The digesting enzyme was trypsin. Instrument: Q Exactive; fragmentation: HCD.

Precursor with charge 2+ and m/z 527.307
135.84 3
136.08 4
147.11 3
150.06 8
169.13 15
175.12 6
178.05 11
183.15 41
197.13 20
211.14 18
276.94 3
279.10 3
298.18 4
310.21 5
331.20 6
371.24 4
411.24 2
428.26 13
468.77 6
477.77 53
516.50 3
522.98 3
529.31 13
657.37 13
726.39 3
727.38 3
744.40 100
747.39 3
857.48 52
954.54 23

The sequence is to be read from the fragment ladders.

The precursor, m/z 527.307 with charge state 2+, has neutral mass 1052.599 Da.

y series, read from the C-terminus, beginning at water plus a proton (19.018):
y1 175.12: +156.10 = R
y3 371.24: +196.12 = a gap consistent with P + V
y4 428.26: +57.02 = G
y5 529.31: +101.05 = T
y6 657.37: +128.06 = Q
y7 744.40: +87.03 = S
y8 857.48: +113.08 = L/I
y9 954.54: +97.06 = P
MH+ exceeds the last y ion by 99.07, corresponding to V

b series read N-terminus first; origin at a proton (1.007):
b2 197.13: +196.12 = a gap consistent with P + V
b3 310.21: +113.08 = L/I

The steps fix VPLSQTG[196.12 Da]R, where a mass stands for residues that they leave open. Mass does not tell L from I, so L stands for either.

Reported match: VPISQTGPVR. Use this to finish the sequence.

PV accounts for the 196.12 gap (calc. 196.121).
Its calculated mass is 1052.598 Da, and the precursor gives 1052.599.

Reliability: high
Labelled peaks: {"169.13": "a2+", "175.12": "y1+", "183.15": "internal-PI-CO", "197.13": "b2+", "211.14": "internal-PI", "298.18": "internal-PIS", "310.21": "b3+", "371.24": "y3+", "411.24": "y4-NH3+", "428.26": "y4+", "468.77": "y9-H2O++", "477.77": "y9++", "529.31": "y5+", "657.37": "y6+", "726.39": "y7-H2O+", "727.38": "y7-NH3+", "744.40": "y7+", "857.48": "y8+", "954.54": "y9+"}